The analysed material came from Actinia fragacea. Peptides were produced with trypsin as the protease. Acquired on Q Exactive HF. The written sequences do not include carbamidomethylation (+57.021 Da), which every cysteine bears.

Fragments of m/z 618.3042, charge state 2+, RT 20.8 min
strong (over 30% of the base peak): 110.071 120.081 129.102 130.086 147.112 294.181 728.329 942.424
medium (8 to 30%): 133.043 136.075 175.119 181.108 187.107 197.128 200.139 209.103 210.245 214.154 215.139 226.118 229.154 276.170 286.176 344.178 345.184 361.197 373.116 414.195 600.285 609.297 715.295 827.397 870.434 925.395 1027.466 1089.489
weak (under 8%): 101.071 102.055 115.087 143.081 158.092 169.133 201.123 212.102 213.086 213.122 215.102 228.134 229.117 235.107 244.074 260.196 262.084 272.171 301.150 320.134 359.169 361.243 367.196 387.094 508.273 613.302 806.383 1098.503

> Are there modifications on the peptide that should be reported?
No, nothing to report.

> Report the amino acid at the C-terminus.
Lysine [K].

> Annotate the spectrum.
- 120.081: F immonium
- 129.102: y1-H2O
- 130.086: y1-NH3
- 147.112: y1
- 187.107: int. DV-CO
- 200.139: a2
- 215.102: int. DV
- 228.134: b2
- 276.170: y2-H2O
- 294.181: y2
- 508.273: y4
- 609.297: p-H2O 2+
- 613.302: b5
- 728.329: b6
- 827.397: b7
- 925.395: b8-NH3
- 942.424: b8
- 1089.489: b9

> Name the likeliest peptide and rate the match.
NINRDDVDFK
How sure: 0.99

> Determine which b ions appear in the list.
b2, b5, b6, b7, b8 and b9.

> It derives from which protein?
Ankyrin-3-like (LOC116290152, A0A6P8H994, Actinia tenebrosa), residues 1485 to 1494 (shared; other genes: 1).

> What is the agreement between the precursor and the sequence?
Error in ppm: -0.3 (calculated m/z 618.3044).